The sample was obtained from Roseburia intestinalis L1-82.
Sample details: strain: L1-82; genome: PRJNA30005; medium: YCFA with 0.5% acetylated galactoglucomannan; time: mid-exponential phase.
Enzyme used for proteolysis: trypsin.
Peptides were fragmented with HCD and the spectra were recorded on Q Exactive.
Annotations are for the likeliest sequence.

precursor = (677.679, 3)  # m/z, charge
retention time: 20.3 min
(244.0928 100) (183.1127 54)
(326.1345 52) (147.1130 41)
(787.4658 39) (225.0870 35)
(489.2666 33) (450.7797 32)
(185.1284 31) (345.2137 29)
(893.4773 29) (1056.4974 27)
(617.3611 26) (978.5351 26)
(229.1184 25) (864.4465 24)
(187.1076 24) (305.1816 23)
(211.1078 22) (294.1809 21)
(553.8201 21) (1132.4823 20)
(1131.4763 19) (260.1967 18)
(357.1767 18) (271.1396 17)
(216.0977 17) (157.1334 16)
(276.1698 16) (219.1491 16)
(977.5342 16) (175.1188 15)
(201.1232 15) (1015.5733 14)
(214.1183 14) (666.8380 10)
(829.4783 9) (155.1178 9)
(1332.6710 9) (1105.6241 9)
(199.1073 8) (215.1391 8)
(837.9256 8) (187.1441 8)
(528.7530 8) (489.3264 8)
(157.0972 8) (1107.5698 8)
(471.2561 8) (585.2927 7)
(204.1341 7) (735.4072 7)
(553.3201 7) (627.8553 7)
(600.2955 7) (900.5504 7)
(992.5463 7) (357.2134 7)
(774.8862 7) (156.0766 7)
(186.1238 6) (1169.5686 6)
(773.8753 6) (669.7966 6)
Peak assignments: {"147.1130": "y1 +K", "345.2137": "y3 +PT", "489.2666": "y5 +GS", "617.3611": "y6 +K", "787.4658": "y8 +GL", "900.5504": "y9 +L", "450.7797": "y9(2+)", "1015.5733": "y10 +D", "1332.6710": "y13 +DDS", "666.8380": "y13(2+)", "773.8753": "y15(2+) +DV", "837.9256": "y16(2+) +K", "244.0928": "b2 +[Carbamidomethyl]-AD", "357.1767": "b3 +L", "600.2955": "b5 +KD", "1131.4763": "b10", "471.2561": "y5-18", "357.2134": "y7-17(2+)", "216.0977": "a2", "1132.4823": "b10 M+1"}
Peptide candidates:
- [Carbamidomethyl]-ADLKDVDDSDLGLKGSPTK 0.75
- anything else 0.25
Measured neutral mass: 2030.015 Da